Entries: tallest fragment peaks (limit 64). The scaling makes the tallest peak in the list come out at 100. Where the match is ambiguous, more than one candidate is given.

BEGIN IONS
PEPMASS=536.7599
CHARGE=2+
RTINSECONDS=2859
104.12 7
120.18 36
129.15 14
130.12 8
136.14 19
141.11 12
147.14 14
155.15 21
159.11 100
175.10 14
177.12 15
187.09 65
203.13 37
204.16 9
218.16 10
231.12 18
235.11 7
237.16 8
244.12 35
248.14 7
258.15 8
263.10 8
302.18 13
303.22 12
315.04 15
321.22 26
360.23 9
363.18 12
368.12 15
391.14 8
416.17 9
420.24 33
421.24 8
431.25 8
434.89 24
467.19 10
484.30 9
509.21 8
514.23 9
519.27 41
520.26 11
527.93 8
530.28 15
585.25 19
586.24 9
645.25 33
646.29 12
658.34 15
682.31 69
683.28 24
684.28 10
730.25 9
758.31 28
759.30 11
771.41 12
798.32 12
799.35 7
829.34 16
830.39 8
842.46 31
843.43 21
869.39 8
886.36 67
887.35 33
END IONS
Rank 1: DAGFYVVCAK
Assignment confidence: near certain, 99%
Calculated monoisotopic mass: 1071.5059 Da
Explained intensity: 54%
Backbone bonds with an ion: 8 of 9
From protein: Titin (TTN, Q8WZ42)
Protein positions: 32022-32031
Precursor neutral mass: 1071.505 Da
Annotation: 159.11: a2, 682.31: y6, 886.36: y8, 187.09: b2, 519.27: y5, 120.18: F immonium, 244.12: b3, 887.35: y8 isotope, 420.24: y4, 321.22: y3, 683.28: y6 isotope, 136.14: Y immonium, 829.34: y7, 129.15: y1-H2O, 147.14: y1, 363.18: a4, 520.26: y5 isotope, 218.16: y2, 830.39: y7 isotope, 527.93: parent-H2O++, 869.39: y8-NH3, 421.24: y4 isotope, 391.14: b4

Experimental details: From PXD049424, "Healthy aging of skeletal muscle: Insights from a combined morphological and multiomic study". Origin (species): Homo sapiens. Sample conditions: material: skeletal muscle biopsy; clinical group: healthy (no neuromuscular disorder); extract: whole tissue protein lysate, tryptic digest. Proteolysis was carried out with trypsin. Instrument: Orbitrap Fusion Lumos, HCD. Fragments were measured at unit resolution, so match them within 0.5 m/z.